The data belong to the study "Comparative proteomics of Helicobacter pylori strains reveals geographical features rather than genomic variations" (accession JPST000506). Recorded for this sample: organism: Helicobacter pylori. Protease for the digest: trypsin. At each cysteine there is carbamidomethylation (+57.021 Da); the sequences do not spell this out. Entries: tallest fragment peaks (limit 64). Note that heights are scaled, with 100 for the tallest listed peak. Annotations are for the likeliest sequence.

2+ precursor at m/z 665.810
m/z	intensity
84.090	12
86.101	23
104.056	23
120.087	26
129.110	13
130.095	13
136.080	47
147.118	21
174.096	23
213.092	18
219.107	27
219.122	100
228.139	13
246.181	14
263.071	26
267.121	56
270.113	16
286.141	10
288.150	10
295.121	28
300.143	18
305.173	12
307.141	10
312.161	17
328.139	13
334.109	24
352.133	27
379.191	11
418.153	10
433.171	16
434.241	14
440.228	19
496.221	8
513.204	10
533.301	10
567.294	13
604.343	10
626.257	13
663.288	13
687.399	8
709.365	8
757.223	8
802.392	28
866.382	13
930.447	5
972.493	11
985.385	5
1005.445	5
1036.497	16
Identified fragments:
mz,ion
147.118,y1 +K
246.181,y2 +V
434.241,y4 +GM
533.301,y5 +V
604.343,y6 +A
866.382,y8 +DM(ox)
1036.497,y10 +GI
295.121,b2 +YM
352.133,b3 +G
334.109,b3-H2O
136.080,a1
267.121,a2
286.141,GID internal
433.171,GIDM(ox) internal
Peptide call: YMGIDM(ox)AVGMVK, 99%
Mods: oxidation on M6
Molecular formula: C57H95N13O17S3
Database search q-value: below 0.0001
Protein's organism: Helicobacter pylori